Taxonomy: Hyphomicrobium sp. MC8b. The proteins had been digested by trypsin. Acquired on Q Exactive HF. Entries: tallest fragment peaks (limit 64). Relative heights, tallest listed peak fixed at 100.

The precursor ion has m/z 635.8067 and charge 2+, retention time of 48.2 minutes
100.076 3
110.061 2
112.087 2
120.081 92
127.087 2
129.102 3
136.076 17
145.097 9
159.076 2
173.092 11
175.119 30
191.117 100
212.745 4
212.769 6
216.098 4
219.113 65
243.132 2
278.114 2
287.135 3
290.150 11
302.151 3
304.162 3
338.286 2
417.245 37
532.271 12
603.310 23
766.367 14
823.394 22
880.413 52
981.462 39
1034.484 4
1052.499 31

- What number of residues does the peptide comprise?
  It has 12 residues.

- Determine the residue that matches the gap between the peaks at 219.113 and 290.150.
  Difference 71.037, in line with alanine (A) (residue mass 71.037).

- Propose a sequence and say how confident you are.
  1) AFATGGYADLER 99%

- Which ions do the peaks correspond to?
  a2	191.12
imm(F)	120.08
b2	219.11
y8	880.41
y9	981.46
y3	417.25
y10	1052.50
y1	175.12
y5	603.31
y7	823.39
imm(Y)	136.08
y6	766.37
y4	532.27
internal-AT	173.09
b3	290.15
internal-AT-CO	145.10
y10-H2O	1034.48
internal-TGG	216.10
y2-NH3	287.14
y2	304.16
internal-TG	159.08
internal-GGY	278.11
internal-LE	243.13
imm(R-NH3)	112.09

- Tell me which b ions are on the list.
  b2 and b3.

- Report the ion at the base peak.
  What appears at m/z 191.117 is a2, namely the first 2 residues (AF), charge 1+, minus CO.